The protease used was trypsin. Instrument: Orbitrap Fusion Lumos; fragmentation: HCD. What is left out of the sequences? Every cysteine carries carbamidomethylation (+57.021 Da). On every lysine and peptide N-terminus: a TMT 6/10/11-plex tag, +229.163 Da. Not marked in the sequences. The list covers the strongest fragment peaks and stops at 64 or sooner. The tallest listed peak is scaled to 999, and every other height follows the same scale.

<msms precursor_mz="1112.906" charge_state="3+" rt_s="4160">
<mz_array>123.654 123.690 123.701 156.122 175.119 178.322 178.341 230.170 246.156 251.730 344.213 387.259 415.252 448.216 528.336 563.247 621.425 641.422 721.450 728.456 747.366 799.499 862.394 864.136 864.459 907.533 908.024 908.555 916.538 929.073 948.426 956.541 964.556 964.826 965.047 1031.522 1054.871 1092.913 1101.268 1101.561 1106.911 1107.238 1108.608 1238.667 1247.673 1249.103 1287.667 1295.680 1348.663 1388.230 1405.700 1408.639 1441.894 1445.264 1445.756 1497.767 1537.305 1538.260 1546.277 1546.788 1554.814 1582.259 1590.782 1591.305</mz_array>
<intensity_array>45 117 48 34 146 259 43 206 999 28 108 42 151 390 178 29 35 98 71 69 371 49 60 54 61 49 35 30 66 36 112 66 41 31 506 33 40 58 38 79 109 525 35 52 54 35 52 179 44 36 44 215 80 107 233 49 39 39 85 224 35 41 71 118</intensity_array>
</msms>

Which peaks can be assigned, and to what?
mz,ion
175.119,y1 +R
246.156,y2 +A
448.216,y4 +SD
563.247,y5 +D
747.366,y7 +LA
862.394,y8 +D
1408.639,y13
948.426,y17(2+)
1348.663,y23(2+)
344.213,b1 +N
415.252,b2 +A
528.336,b3 +L
641.422,b4 +L
728.456,b5 +S
1441.894,b10
721.450,b10(2+)
799.499,b11(2+) +R
907.533,b13(2+) +SE
965.047,b14(2+) +D
1295.680,b20(2+)
1445.264,b23(2+) +LAD
1546.277,b25(2+) +SD
956.541,b14-17(2+)
1537.305,b25-18(2+)
387.259,a2
1106.911,precursor-18(3+)
1107.238,precursor-17(3+)
230.170,whole tag
1445.756,b23(2+)+i
1546.788,b25(2+)+i

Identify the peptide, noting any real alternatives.
#1 NALLSLAKGDRSEDFGVNEDLADSDAR, confident

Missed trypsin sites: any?
The missed-cleavage count is 2, with no cut after K8 and R11.

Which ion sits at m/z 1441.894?
It is b10 at m/z 1441.894: the first 10 residues (NALLSLAKGD), charge 1+.

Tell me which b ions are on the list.
b1, b2, b3, b4, b5, b10, b11, b13, b14, b20, b23 and b25.